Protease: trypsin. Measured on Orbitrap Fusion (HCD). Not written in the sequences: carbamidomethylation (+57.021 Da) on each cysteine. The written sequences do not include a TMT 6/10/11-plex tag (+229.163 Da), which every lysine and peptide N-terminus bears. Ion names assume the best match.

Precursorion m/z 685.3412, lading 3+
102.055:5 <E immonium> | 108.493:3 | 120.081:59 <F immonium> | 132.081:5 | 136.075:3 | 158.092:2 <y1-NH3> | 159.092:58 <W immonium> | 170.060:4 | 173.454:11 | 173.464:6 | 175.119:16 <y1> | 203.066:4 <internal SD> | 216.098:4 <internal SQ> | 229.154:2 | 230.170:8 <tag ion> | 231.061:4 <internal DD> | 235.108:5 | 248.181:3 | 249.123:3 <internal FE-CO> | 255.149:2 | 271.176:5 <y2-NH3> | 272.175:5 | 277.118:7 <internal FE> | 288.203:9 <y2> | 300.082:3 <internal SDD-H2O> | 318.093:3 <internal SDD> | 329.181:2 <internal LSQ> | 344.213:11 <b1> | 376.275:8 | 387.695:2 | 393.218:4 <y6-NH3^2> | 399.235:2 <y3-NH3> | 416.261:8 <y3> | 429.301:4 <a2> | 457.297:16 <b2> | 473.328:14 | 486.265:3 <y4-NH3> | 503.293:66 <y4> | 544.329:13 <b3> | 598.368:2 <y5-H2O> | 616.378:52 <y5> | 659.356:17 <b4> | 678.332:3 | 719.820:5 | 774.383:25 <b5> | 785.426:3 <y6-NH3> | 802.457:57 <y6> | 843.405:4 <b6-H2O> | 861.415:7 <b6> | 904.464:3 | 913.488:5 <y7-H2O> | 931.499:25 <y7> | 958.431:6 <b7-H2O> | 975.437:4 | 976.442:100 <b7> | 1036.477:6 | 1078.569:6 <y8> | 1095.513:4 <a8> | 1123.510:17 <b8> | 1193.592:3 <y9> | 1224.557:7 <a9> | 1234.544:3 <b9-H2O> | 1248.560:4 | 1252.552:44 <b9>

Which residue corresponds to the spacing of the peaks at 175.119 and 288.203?
The peaks are 113.084 apart, matching leucine or isoleucine (L/I) with residue mass 113.084.

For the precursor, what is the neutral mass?
The value is 2053.002 Da, the product of (m/z − 1.00728) and 3.

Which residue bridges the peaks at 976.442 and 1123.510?
Difference 147.068, in line with phenylalanine (F) (residue mass 147.068).

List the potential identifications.
- NISDDSDFEWLSQLR 99%

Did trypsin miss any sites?
It has none.

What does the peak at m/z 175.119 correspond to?
At m/z 175.119: y1, corresponding to the last residue (R), charge 1+.

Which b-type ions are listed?
b1, b2, b3, b4, b5, b6, b7, b8 and b9.